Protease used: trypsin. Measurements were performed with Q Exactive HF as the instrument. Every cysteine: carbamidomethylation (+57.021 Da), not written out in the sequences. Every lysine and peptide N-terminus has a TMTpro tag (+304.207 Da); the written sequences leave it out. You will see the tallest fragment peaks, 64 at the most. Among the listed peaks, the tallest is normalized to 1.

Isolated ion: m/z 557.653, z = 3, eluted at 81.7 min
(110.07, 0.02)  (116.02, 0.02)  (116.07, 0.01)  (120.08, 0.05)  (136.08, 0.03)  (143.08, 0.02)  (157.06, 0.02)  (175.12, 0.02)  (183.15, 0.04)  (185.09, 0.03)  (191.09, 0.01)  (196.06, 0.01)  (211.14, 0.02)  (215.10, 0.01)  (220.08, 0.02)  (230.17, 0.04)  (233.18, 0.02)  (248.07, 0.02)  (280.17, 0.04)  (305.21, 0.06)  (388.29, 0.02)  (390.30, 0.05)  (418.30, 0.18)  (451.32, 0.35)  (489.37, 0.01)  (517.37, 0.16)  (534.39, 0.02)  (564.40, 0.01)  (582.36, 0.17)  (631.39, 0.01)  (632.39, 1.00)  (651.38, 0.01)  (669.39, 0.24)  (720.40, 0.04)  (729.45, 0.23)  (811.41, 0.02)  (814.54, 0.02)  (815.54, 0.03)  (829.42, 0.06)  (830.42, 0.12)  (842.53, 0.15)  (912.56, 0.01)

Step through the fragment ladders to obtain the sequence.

Precursor record: m/z 557.653 | charge 3+ | neutral mass 1669.937 Da.

Reading from the C-terminal end, the y series starts at water plus a proton (19.018):
y1 451.32: +432.30 = K(+304.21)
y2 582.36: +131.04 = M
y3 669.39: +87.03 = S
y4 829.42: +160.03 = C(+57.02)
Subtract the last y ion from the whole peptide (MH+): 841.52 = a stretch of undetermined residues

Reading from the N-terminal end, the b series starts at a proton (1.007):
b1 418.30: +417.29 = L/I with the terminal +304.21
b2 517.37: +99.07 = V
b3 632.39: +115.02 = D
b4 729.45: +97.06 = P
b5 842.53: +113.08 = L/I

For the matched peptide, LVDPLCSMK, the calculated mass is 1669.939 Da. Caveat: nothing in these steps tells L from I.

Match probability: 0.99
Peak labels: 632.39 [b3] | 451.32 [y1] | 669.39 [y3] | 729.45 [b4] | 418.30 [b1] | 582.36 [y2] | 517.37 [b2] | 842.53 [b5] | 305.21 [intact tag] | 829.42 [y4] | 390.30 [a1] | 183.15 [int(PL-CO)] | 814.54 [a5] | 811.41 [y4-H2O] | 248.07 [int(CS)] | 220.08 [int(CS-CO)] | 211.14 [int(PL)] | 489.37 [a2] | 651.38 [y3-H2O] | 215.10 [int(VD)]